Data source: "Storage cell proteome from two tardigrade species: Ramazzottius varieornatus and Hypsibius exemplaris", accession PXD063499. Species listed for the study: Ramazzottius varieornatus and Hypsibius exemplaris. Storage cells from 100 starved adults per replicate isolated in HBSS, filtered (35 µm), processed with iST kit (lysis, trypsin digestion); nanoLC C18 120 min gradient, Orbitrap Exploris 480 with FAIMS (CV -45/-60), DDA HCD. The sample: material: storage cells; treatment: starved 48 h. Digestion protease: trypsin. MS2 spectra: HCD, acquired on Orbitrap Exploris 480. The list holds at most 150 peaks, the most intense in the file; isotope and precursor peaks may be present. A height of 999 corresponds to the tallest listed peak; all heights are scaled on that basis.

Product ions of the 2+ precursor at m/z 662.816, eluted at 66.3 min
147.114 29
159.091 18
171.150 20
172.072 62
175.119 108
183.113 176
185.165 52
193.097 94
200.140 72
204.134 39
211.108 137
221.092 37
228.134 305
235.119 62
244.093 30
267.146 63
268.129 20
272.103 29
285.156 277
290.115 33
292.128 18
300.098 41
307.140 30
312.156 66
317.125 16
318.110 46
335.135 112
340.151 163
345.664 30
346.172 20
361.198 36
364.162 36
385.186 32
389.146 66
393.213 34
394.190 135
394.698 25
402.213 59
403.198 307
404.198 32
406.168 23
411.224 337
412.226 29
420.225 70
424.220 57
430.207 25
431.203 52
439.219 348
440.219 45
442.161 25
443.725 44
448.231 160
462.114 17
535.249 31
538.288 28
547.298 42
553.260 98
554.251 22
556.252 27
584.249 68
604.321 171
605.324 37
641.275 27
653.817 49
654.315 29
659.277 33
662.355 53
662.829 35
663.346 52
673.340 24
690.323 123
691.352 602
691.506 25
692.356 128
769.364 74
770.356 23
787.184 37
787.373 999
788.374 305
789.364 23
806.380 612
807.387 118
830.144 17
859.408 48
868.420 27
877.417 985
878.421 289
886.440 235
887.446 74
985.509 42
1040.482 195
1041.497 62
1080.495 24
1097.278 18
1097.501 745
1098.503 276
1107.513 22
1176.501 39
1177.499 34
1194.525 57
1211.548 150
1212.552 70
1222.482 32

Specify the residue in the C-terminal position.
That is arginine (R).

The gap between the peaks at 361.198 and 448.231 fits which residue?
For a gap of 87.033, the match is serine (S), with residue mass 87.032.

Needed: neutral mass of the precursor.
Take the m/z, subtract 1.00728, multiply what remains by 2, and you get 1323.617 Da.

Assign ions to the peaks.
mz,ion
175.12,y1 +R
361.20,y2 +W
448.23,y3 +S
547.30,y4 +V
604.32,y5 +G
691.35,y6 +S
806.38,y7 +D
1040.48,y9 +YA
1097.50,y10 +G
1211.55,y11 +N
228.13,b2 +LN
285.16,b3 +G
431.20,y3-NH3
673.34,y6-H2O
1194.53,y11-NH3
211.11,b2-NH3
267.15,b3-H2O
268.13,b3-NH3
430.21,b4-H2O
200.14,a2
653.82,p-H2O^2
172.07,int(NG)
193.10,int(GY-CO)
221.09,int(GY)
292.13,int(GYA)
335.14,int(NGY)
159.09,immonium W
605.32,y5 13C
654.32,p-H2O^2 13C
692.36,y6 13C
807.39,y7 13C
1098.50,y10 13C
1212.55,y11 13C

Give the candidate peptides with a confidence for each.
LNGYADSGVSWR
Est. probability: 0.99

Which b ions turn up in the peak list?
b2 and b3.

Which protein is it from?
Angiotensin-converting enzyme (RvY_04951-1, A0A1D1UWJ8, Ramazzottius varieornatus), residues 231 to 242.